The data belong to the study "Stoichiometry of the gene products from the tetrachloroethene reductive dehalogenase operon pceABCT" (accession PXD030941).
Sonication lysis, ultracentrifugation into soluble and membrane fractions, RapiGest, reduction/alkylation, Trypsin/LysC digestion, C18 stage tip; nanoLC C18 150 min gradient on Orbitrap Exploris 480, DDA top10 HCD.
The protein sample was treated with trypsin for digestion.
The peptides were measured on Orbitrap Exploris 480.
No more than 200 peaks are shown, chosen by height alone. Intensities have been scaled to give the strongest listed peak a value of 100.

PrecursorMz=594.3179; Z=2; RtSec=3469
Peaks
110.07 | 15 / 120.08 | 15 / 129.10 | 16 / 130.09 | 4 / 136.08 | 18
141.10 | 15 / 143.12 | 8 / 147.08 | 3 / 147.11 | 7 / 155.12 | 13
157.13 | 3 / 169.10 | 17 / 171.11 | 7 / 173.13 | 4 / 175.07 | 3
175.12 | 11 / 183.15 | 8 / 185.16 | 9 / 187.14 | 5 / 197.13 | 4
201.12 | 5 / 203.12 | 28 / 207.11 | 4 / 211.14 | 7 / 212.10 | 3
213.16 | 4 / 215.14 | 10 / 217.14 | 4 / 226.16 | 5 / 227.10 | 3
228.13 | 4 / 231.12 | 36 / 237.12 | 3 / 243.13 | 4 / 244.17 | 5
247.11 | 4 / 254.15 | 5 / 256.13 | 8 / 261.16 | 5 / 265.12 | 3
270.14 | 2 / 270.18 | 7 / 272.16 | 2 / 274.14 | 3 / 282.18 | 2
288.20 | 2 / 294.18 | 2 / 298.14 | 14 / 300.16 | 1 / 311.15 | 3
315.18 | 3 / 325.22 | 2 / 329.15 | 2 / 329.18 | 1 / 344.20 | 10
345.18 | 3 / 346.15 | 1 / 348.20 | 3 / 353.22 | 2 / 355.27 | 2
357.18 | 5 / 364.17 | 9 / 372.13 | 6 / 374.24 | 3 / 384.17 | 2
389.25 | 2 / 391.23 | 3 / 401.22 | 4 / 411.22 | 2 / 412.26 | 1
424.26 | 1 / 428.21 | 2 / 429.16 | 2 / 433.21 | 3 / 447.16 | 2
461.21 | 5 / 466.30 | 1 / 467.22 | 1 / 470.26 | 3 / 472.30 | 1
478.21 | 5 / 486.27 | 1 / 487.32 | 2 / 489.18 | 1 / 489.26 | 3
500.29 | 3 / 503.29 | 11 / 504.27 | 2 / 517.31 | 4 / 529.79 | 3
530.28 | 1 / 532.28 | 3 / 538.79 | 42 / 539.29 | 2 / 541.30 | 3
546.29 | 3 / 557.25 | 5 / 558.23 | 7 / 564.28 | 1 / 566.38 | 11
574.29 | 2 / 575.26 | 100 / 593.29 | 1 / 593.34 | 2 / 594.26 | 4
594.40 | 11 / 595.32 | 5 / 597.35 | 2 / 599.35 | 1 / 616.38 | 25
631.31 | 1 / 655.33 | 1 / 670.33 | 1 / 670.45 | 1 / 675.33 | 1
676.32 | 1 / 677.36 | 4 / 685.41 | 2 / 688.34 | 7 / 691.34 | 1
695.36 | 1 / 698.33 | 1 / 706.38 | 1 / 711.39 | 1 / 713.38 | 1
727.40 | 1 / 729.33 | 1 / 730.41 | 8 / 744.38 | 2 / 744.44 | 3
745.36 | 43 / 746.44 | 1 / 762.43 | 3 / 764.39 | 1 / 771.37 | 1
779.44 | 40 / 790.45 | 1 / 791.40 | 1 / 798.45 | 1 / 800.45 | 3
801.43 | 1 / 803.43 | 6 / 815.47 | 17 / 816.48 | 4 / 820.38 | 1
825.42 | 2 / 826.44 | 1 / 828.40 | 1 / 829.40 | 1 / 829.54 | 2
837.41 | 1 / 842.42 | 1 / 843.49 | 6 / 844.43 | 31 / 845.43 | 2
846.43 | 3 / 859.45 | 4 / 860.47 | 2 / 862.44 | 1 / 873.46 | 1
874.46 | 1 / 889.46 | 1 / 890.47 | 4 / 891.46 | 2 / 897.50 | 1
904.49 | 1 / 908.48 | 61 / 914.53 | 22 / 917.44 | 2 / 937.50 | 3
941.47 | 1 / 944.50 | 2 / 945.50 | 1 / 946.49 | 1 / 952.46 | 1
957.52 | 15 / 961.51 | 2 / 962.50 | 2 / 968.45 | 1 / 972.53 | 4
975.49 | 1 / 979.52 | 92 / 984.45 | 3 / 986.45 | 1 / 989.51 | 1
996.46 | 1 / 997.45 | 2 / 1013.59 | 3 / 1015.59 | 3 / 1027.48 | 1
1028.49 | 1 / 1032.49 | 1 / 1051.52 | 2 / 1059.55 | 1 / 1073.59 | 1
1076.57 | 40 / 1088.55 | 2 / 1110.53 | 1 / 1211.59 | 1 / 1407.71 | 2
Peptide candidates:
  VMIVGIPNC(cam)GK | very strong
Mods: carbamidomethylation on C9
Formula: C51H90N14O14S2
Theoretical neutral mass: 1186.6202 Da
Precursor mass error: +0.9 ppm
Matched intensity: 28%
Bonds covered: 9 of 10
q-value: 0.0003
Residues the ladder does not order: C9-G10
Ion assignments: y5 = 575.26 | y7 = 745.36 | b2 = 231.12 | y8 = 844.43 | a2 = 203.12 | y1-H2O = 129.10 | y9 = 957.52 | b3 = 344.20 | y3 = 364.17 | y6 = 688.34 | y1 = 147.11 | int IVG = 270.18 | y5-NH3 = 558.23 | int PNC(cam) = 372.13 | y4 = 478.21 | y1-NH3 = 130.09 | int MIVG = 401.22 | b5 = 500.29 | int PNC(cam)G = 429.16 | y10 = 1088.55 | y8 isotope = 845.43 | y3-H2O = 346.15 | a5 = 472.30
Probably mixed in: GLTVAQVTQLR (2+), giving b2 = 171.11 | y1 = 175.12 | b3 = 272.16 | y2 = 288.20 | y4 = 517.31 | y5 = 616.38 | y6 = 744.44 | y7 = 815.47 | y9 = 1015.59